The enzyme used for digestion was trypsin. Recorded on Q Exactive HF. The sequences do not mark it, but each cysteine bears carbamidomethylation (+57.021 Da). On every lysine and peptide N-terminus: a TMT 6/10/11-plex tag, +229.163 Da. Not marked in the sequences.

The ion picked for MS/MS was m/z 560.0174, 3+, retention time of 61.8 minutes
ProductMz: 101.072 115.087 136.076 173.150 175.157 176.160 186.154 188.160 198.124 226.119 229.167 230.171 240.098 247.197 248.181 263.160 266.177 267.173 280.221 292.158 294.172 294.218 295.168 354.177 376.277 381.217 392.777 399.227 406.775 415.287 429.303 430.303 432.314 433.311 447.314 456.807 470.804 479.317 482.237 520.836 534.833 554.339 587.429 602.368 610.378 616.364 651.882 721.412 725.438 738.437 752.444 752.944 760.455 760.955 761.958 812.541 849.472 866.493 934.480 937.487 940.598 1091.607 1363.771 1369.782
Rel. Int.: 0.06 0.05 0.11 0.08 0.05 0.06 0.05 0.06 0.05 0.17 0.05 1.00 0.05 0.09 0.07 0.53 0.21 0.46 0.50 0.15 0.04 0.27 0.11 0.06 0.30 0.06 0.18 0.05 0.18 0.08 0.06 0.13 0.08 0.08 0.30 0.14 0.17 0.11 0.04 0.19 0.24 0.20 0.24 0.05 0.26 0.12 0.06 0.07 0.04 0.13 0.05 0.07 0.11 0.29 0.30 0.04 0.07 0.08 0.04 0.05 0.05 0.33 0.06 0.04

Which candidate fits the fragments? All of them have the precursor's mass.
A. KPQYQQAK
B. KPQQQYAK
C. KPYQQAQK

Candidate B, KPQQQYAK. Matches (b and y ions) = 10 for A, 15 for B and 5 for C.

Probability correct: 0.99
Identified fragments: 101.07 Imm-Q; 136.08 Imm-Y; 230.17 whole tag; 294.22 b1²⁺; 354.18 int(PQQ); 376.28 y1; 406.78 b3²⁺; 429.30 y2-H2O; 447.31 y2; 470.80 b4²⁺; 482.24 int(PQQQ); 534.83 b5²⁺; 554.34 precursor-NH3³⁺; 587.43 b1; 610.38 y3; 616.36 b6²⁺; 651.88 b7²⁺; 721.41 y4-NH3; 738.44 y4; 812.54 b3; 849.47 y5-NH3; 866.49 y5; 940.60 b4; 1091.61 y7